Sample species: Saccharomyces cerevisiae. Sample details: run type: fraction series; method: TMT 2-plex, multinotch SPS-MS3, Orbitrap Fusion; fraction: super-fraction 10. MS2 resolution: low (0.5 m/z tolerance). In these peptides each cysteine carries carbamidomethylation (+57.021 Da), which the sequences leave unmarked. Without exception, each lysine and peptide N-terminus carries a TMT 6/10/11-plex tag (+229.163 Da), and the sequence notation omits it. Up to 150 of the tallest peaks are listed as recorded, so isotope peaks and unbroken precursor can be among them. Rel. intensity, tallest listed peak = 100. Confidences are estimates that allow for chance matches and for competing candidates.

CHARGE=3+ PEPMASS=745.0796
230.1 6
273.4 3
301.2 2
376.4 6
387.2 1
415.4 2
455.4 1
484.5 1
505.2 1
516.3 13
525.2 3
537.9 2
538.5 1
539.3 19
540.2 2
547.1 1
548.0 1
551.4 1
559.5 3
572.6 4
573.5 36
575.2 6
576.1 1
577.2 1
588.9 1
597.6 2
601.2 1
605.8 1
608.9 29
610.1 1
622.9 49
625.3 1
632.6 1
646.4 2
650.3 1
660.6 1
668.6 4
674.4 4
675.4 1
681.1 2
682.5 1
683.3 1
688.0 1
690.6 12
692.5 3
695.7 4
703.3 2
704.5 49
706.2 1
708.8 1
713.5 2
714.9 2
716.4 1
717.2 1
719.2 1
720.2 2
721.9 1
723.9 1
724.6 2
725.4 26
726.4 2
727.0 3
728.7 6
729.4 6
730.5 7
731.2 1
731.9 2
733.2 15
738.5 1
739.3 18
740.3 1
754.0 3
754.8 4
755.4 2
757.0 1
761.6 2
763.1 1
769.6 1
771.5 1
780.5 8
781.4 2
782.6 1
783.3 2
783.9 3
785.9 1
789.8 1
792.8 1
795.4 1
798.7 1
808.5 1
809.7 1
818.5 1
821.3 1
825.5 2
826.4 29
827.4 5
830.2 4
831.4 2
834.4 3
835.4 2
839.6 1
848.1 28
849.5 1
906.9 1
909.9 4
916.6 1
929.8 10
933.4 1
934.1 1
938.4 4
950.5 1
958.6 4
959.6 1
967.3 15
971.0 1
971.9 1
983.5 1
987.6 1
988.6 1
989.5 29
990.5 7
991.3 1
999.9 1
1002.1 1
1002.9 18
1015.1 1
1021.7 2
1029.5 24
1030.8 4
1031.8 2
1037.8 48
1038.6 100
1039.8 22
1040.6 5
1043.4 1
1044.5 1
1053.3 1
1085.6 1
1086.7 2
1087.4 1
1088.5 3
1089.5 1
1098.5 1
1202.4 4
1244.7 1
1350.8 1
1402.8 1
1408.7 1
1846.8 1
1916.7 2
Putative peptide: ANCVKNVYTGEYK
Assignment confidence: near certain, 99%
Other contenders: nothing close
PTMs: only the fixed ones; Molecular formula: C91[13C]12H164N21[15N]3O28S; Calculated monoisotopic mass: 2232.2181 Da; Explained intensity: 46%; Bonds covered: 12 of 12; From protein: Aconitate hydratase, mitochondrial (ACO1, P19414); Protein's organism: Saccharomyces cerevisiae; Observed mass: 2232.217 Da
Interpreted peaks:
b7 2+	622.9
b8 2+	704.5
b6 2+	573.5
y6	989.5
y5	826.4
b11 2+	848.1
y4	725.4
y2	539.3
precursor-H2O 3+	739.3
y12 2+	967.3
b5 2+	516.3
b12 2+	929.8
y9 2+	780.5
y6 13C	990.5
y1	376.4
b3	575.2
y5 13C	827.4
y10 2+	830.2
b4	674.4
b9 2+	754.8
y11 2+	909.9
b10 2+	783.9
y7	1088.5
y4 13C	726.4
b1	301.2
y2 13C	540.2
a4	646.4
b4 13C	675.4
y7 13C	1089.5
b3 13C	576.1